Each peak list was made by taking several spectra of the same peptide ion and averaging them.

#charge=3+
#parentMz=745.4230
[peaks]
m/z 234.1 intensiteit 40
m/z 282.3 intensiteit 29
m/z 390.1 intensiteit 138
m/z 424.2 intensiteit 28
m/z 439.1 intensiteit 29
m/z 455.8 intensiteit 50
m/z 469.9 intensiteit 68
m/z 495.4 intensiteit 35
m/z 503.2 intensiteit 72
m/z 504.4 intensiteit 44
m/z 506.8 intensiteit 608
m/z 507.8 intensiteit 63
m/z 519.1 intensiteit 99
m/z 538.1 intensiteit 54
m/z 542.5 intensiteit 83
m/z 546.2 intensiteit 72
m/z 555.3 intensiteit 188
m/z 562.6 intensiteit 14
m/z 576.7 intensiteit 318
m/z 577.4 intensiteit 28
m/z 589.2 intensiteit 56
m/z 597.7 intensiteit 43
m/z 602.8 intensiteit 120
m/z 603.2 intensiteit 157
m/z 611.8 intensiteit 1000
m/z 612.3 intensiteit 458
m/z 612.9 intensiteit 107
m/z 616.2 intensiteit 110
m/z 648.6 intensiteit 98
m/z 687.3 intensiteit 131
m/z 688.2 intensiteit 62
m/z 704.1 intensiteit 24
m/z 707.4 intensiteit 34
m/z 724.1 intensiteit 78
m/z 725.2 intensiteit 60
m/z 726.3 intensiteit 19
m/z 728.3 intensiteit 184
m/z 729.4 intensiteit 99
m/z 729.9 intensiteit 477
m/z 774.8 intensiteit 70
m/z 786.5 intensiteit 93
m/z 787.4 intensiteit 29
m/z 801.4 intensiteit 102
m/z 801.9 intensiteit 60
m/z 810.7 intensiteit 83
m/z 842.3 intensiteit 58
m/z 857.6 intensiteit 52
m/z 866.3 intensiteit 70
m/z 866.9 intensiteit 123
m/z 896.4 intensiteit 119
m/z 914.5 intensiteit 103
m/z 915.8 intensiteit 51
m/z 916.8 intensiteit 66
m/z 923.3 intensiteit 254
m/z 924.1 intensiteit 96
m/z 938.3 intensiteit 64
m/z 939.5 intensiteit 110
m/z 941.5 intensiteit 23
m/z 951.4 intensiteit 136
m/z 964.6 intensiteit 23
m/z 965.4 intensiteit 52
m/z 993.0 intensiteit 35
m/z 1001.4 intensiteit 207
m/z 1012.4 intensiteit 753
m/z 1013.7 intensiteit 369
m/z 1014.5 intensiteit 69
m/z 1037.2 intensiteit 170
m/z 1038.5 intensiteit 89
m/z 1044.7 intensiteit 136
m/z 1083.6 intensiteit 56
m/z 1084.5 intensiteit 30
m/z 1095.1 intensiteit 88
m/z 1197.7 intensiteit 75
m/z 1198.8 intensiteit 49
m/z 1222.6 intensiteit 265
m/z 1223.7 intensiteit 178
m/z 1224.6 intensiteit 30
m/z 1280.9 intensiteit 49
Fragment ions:
y2 234.1
y4 390.1
y5 503.2
y10^2 506.8
b10^2 519.1
y11^2 542.5
b11^2 576.7
b12-18^2 602.8
b12^2 611.8
y6 616.2
y13^2 648.6
y7 687.3
y7+i 688.2
b7 728.3
b7+i 729.4
y8 786.5
y8+i 787.4
b16-17^2 or b16-18^2 801.4
b17^2 866.9
b18-17^2 or b18-18^2 914.5
b9 938.3
b19^2 951.4
b20^2 1001.4
y10 1012.4
b21^2 1044.7
y11 1083.6
y11+i 1084.5
y12 1197.7
y12+i 1198.8
b12 1222.6
b12+i 1223.7
Plausible peptides:
* LGTTHFAPIVNAPEVAILGVSK [confident, 99%]
Molecular formula: C103H168N26O29; Theoretical neutral mass: 2233.2471 Da; Share of listed intensity explained: 56%; Residues whose order the peaks leave open: L1-A7, P8-I9, P13-E14

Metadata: The sample was prepared from Escherichia coli. Fragmentation type: CID. Fragments were measured at unit resolution, so match them within 0.5 m/z.